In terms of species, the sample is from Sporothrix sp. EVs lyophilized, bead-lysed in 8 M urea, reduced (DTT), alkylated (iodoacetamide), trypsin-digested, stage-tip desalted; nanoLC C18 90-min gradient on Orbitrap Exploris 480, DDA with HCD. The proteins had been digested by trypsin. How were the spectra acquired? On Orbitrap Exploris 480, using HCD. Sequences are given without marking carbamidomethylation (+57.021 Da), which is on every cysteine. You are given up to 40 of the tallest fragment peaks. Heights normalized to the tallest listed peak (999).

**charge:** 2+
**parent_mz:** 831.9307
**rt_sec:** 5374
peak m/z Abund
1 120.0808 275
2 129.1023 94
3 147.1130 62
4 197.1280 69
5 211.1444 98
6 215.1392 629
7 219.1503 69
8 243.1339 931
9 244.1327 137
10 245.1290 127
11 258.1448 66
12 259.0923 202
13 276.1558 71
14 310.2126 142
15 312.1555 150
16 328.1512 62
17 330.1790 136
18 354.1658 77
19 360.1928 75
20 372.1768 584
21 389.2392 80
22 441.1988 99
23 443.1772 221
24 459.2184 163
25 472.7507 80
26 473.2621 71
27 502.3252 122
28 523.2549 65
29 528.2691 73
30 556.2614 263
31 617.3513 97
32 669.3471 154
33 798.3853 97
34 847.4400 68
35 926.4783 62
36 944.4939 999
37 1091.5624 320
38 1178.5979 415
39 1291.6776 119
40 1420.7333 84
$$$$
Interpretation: LEELSFPTEDLIEK, 99%
Precursor error: +4.1 ppm
Bond coverage: 11 of 13
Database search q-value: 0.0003
Protein match: Pyruvate dehydrogenase E1 component subunit beta (PDB1, A0ABP0D533)
Fragment ions: 944.49 [y8], 243.13 [b2], 215.14 [a2], 372.18 [b3], 1178.60 [y10], 1091.56 [y9], 120.08 [immonium F], 556.26 [int PTEDL], 443.18 [int PTED], 259.09 [int EE], 669.35 [int PTEDLI], 245.13 [int FP], 502.33 [y4], 1291.68 [y11], 617.35 [y5], 129.10 [y1-H2O], 1420.73 [y12], 472.75 [y8(2+)], 389.24 [y3], 354.17 [b3-H2O], 276.16 [y2], 847.44 [y7], 258.14 [y2-H2O], 328.15 [int PTE], 147.11 [y1], 926.48 [y8-H2O]